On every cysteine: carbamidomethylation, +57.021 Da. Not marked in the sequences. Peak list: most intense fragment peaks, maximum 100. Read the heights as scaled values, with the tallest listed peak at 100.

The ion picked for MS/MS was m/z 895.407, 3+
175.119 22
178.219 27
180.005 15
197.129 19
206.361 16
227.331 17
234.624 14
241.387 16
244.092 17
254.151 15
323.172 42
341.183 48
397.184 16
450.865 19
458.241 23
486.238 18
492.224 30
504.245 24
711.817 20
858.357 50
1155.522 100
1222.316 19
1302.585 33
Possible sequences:
  (+26)-LGGSYFNQTASTEFPTVGGHDAMDR - 40%
Measured neutral mass: 2683.199 Da
Ions assigned:
* 175.119 = y1+
* 197.129 = b2+
* 254.151 = b3+
* 323.172 = b4-H2O+
* 341.183 = b4+
* 486.238 = b5-H2O+
* 492.224 = y4+
* 504.245 = b5+
* 858.357 = y8+
* 1155.522 = y11+
* 1302.585 = y12+

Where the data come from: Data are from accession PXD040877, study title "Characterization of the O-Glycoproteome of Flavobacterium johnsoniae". This sample is of Flavobacterium johnsoniae UW101 origin. Experimental condition: strain: UW101; extract: SDS-PAGE gel bands, trypsin digest. The peptides result from digestion with trypsin. For these measurements the instrument was Orbitrap Fusion Lumos.